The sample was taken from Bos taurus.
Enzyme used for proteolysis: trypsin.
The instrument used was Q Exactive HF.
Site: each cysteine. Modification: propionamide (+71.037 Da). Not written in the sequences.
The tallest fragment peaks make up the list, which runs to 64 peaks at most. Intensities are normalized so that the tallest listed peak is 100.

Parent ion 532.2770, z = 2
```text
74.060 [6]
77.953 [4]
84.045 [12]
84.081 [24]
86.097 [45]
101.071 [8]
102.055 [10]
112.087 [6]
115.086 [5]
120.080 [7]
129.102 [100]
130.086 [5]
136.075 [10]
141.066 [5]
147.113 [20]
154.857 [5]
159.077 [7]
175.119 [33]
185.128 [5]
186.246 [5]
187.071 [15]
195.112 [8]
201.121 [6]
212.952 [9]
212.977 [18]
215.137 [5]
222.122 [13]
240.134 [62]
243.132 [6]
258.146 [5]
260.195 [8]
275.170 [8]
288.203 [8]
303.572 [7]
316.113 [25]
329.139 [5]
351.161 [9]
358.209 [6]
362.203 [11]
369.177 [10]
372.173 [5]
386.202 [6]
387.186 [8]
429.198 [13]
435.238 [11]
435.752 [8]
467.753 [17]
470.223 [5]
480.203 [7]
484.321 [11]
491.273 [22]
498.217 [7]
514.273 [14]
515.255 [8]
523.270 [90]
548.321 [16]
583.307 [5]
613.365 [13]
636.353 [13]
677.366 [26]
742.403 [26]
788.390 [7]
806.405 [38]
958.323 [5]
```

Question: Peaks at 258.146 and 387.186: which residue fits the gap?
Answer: The gap comes to 129.040. The residue that fits is glutamate (E), residue mass 129.043.

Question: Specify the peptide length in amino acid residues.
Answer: It has 8 residues.

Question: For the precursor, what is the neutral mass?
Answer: In daltons, 1062.539, from (m/z − 1.00728) × 2.

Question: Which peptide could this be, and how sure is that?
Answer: EKEELM(ox)LR (0.99)

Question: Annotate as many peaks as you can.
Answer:
ion	m/z
y(1)	175.119
y(2)	288.203
y(3)	435.238
y(4)	548.321
y(5)	677.366
y(6)	806.405
y(7) 2+	467.753
b(2)	258.146
b(3)	387.186
y(4)-CH4SO	484.321
y(5)-CH4SO	613.365
y(6)-H2O	788.390
y(7)-CH4SO 2+	435.752
b(2)-H2O	240.134
b(3)-H2O	369.177
b(4)-H2O	498.217
a(1)	102.055
precursor-H2O 2+	523.270
internal-EL-CO	215.137
internal-EL	243.132
internal-EEL	372.173
immonium E-H2O	84.045
immonium K-NH3	84.081
immonium L/I	86.097
immonium R-NH3	112.087

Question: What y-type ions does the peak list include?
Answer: y1, y2, y3, y4, y5, y6 and y7.

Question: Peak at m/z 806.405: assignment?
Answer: m/z 806.405 corresponds to y(6), i.e. the last 6 residues (EELMLR), charge 1+.

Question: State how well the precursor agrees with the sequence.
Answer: Against the calculated m/z of 532.2762, the error is +1.4 ppm.